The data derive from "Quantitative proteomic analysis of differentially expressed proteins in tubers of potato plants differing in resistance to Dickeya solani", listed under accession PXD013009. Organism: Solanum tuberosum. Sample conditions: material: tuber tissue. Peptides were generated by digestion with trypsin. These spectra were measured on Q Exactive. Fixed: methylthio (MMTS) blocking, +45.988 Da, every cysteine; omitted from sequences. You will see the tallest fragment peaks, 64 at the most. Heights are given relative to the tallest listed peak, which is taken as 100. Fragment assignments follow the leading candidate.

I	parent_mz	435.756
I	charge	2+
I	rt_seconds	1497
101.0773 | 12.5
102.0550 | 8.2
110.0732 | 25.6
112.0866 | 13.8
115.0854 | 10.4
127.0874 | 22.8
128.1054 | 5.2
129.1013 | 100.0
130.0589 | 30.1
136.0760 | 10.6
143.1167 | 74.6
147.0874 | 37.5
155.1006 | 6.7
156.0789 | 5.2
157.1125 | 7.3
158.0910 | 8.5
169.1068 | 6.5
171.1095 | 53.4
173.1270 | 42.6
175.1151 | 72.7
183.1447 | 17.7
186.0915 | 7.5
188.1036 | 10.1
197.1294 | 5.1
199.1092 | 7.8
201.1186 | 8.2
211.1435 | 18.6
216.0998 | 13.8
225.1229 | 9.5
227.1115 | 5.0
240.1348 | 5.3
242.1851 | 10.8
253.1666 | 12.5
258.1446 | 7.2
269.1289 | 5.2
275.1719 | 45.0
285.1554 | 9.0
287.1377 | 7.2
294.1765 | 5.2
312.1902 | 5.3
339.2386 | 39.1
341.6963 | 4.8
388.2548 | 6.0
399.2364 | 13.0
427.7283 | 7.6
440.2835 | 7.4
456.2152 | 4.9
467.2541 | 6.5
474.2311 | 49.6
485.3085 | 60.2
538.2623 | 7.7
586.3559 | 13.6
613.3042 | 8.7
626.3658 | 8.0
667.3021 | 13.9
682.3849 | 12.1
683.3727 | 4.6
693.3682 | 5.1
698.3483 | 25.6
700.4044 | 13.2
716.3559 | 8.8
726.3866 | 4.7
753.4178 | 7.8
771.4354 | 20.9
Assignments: y2 +KQ at 275.1719, y3 +L at 388.2548, y4 +P at 485.3085, y5 +T at 586.3559, y6 +N at 700.4044, y7 +A at 771.4354, b3 +VAN at 285.1554, y2-NH3 at 258.1446, y6-H2O at 682.3849, y6-NH3 at 683.3727, y6-H2O 2+ at 341.6963, y7-H2O at 753.4178, a2 at 143.1167, int TPL at 312.1902, int PLK at 339.2386, int TPLK at 440.2835
Call: VANTPLKQ
Posterior probability: 99%
Next best: none close
Modifications: none
Calculated mass: 869.4971 Da
Backbone bonds with an ion: 6 of 7
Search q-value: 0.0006
Residues the ladder does not order: K7-Q8